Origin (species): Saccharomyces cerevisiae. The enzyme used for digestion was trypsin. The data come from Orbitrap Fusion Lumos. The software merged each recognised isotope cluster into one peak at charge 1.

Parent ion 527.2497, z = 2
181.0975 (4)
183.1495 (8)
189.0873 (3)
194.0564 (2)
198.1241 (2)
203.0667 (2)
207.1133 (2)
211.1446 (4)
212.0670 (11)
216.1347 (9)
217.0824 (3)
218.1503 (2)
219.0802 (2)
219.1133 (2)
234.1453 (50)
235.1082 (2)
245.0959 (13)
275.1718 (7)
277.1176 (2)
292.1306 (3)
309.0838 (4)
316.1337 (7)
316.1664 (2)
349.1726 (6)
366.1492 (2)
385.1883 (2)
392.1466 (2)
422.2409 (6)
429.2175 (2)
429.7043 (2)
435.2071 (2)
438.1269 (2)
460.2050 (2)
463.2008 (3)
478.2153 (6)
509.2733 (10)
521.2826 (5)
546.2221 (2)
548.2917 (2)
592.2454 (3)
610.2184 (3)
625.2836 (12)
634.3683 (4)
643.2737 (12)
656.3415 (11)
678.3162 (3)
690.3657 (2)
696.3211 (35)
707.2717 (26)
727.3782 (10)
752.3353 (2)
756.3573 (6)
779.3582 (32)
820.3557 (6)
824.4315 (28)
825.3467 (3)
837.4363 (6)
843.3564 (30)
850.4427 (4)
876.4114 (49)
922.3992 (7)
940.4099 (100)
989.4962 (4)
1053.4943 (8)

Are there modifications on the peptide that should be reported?
Yes, oxidation on M3.

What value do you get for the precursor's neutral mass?
Result 1052.485 Da; calc: (m/z − 1.00728) × 2.

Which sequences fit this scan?
LPM(ox)AFEDSK (confidence 99%)

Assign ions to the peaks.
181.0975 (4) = unknown
183.1495 (8) = a2
189.0873 (3) = unknown
194.0564 (2) = unknown
198.1241 (2) = unknown
203.0667 (2) = int. DS
207.1133 (2) = unknown
211.1446 (4) = b2
212.0670 (11) = unknown
216.1347 (9) = y2-H2O
217.0824 (3) = unknown
218.1503 (2) = unknown
219.0802 (2) = int. M(ox)A
219.1133 (2) = int. AF
234.1453 (50) = y2
235.1082 (2) = unknown
245.0959 (13) = int. PM(ox)
275.1718 (7) = unknown
277.1176 (2) = int. FE
292.1306 (3) = unknown
309.0838 (4) = unknown
316.1337 (7) = int. PM(ox)A
316.1664 (2) = unknown
349.1726 (6) = y3
366.1492 (2) = int. M(ox)AF
385.1883 (2) = unknown
392.1466 (2) = int. FED
422.2409 (6) = unknown
429.2175 (2) = b4
429.7043 (2) = unknown
435.2071 (2) = unknown
438.1269 (2) = unknown
460.2050 (2) = y4-H2O
463.2008 (3) = int. PM(ox)AF
478.2153 (6) = y4
509.2733 (10) = unknown
521.2826 (5) = unknown
546.2221 (2) = unknown
548.2917 (2) = unknown
592.2454 (3) = int. PM(ox)AFE
610.2184 (3) = unknown
625.2836 (12) = y5
634.3683 (4) = unknown
643.2737 (12) = unknown
656.3415 (11) = unknown
678.3162 (3) = y6-H2O
690.3657 (2) = unknown
696.3211 (35) = y6
707.2717 (26) = int. PM(ox)AFED
727.3782 (10) = unknown
752.3353 (2) = unknown
756.3573 (6) = b7-CH4SO
779.3582 (32) = y7-CH4SO
820.3557 (6) = b7
824.4315 (28) = unknown
825.3467 (3) = y7-H2O
837.4363 (6) = unknown
843.3564 (30) = y7
850.4427 (4) = unknown
876.4114 (49) = y8-CH4SO
922.3992 (7) = y8-H2O
940.4099 (100) = y8
989.4962 (4) = unknown
1053.4943 (8) = precursor